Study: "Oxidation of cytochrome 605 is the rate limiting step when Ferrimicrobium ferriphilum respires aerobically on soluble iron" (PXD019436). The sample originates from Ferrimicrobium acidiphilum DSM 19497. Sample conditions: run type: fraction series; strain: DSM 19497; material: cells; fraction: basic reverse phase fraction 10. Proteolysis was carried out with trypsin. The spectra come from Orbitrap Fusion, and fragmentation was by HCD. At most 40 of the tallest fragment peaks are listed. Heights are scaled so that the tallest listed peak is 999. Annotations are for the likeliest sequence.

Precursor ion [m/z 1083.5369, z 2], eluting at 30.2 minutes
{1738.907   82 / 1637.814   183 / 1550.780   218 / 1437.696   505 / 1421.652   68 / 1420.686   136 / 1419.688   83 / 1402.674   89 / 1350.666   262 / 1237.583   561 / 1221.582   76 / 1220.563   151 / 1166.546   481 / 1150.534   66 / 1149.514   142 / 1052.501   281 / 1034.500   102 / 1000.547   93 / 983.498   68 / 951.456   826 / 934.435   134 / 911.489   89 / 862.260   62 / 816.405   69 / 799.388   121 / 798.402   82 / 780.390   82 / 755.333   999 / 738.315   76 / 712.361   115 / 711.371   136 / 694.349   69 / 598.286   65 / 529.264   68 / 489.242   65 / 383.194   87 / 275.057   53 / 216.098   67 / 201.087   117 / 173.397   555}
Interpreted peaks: nothing assigned
Match: not identified